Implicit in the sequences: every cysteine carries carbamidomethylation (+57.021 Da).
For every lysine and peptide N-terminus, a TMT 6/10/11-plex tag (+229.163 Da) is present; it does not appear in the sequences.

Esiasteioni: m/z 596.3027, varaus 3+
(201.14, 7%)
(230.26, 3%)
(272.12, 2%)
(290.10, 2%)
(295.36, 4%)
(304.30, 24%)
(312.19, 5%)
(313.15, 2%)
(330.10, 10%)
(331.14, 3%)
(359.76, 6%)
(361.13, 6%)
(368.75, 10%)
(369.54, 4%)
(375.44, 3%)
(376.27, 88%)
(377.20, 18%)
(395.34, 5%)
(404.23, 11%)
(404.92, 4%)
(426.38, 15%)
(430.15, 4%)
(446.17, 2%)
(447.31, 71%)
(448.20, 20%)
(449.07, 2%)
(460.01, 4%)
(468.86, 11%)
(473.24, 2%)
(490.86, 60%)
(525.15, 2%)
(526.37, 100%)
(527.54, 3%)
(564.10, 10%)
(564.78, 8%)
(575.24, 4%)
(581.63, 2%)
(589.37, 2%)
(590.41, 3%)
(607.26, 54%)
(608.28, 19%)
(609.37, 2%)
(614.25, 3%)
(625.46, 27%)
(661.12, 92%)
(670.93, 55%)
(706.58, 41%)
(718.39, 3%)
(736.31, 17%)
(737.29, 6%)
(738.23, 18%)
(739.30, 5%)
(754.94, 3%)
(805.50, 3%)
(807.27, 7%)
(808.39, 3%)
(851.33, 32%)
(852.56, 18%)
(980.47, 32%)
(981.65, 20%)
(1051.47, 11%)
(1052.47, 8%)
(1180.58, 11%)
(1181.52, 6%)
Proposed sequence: TDEYIEAECAK
Conf.: 0.99
Could also be: none
PTMs: only the fixed ones
Elemental formula: C71[13C]8H125N15[15N]2O27S
Calculated monoisotopic mass: 1785.8861 Da
Precursor mass error: +0.1 ppm
Cleavages seen: 9 of 10
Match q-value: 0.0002
Organism: Paratrimastix pyriformis
Observed mass: 1785.886 Da
Residues whose order the peaks leave open: T1-D2
Peaks accounted for:
y3++	304.30
y4++	368.75
y1	376.27
y1 iso1	377.20
y5++	404.23
b5++	426.38
b2	446.17
y2	447.31
y2 iso1	448.20
y6++	468.86
b6++	490.86
y7++	525.15
b7++	526.37
b3	575.24
y3-H2O	589.37
y3	607.26
y3 iso1	608.28
b9++	670.93
b10++	706.58
y4-H2O	718.39
y4	736.31
y4 iso1	737.29
b4	738.23
b4 iso1	739.30
y5	807.27
y5 iso1	808.39
b5	851.33
b6	980.47
b6 iso1	981.65
b7	1051.47
b7 iso1	1052.47
b8	1180.58
b8 iso1	1181.52

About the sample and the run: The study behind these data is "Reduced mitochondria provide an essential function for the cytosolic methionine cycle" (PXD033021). The specimen is from Paratrimastix pyriformis. The sample: material: cells; tmt channels: differential centrifugation subcellular fractions (LOPIT). The enzyme used for digestion was trypsin. Acquisition details: instrument Orbitrap Fusion, fragmentation CID. Fragments were measured at unit resolution, so match them within 0.5 m/z.